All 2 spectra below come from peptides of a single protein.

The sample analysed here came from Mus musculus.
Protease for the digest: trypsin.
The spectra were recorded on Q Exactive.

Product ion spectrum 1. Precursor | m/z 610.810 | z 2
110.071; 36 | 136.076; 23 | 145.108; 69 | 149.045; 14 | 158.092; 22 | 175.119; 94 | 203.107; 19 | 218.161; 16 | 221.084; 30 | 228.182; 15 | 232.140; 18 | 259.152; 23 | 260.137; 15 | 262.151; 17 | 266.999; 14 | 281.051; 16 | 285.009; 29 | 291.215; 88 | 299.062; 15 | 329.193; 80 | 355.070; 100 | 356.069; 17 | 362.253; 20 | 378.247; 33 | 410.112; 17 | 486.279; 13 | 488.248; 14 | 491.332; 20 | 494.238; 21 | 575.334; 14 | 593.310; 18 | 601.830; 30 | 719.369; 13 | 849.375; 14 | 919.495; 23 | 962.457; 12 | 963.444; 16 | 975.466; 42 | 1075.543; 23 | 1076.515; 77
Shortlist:
#1 [+144.1021]-NINYQDGPR [0.99]
What each peak is: 136.076 imm Y | 145.108 whole tag | 158.092 y(1)-NH3 | 175.119 y(1) | 259.152 b(1) | 329.193 y(3) | 486.279 b(3)

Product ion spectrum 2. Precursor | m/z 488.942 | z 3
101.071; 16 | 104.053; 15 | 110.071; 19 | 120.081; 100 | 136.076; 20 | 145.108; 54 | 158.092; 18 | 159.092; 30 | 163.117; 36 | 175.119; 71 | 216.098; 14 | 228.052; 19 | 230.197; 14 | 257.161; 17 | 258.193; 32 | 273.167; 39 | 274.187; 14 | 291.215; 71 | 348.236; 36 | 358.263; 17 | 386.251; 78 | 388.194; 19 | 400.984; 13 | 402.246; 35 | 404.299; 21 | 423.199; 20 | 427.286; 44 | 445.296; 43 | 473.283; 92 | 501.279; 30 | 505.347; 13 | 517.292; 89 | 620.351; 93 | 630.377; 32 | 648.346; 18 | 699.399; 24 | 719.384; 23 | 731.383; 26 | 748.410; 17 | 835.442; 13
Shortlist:
#1 [+144.1021]-QLMLSQFAQVR [0.99]
What each peak is: 101.071 imm Q | 104.053 imm M | 120.081 imm F | 145.108 whole tag | 158.092 y(1)-NH3 | 175.119 y(1) | 216.098 int SQ | 257.161 y(2)-NH3 | 273.167 b(1) | 274.187 y(2) | 386.251 b(2) | 402.246 y(3) | 473.283 y(4) | 517.292 b(3) | 620.351 y(5) | 630.377 b(4) | 699.399 b(5)-H2O | 731.383 y(6)-NH3 | 748.410 y(6) | 835.442 y(7)

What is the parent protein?
Ubiquitin-associated domain-containing protein 2 (Ubac2, Q8R1K1).

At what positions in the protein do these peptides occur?
QLMLSQFAQVR (253-263), NINYQDGPR (287-295).

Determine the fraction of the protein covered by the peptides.
Coverage by residue: 20 of 345 (6%).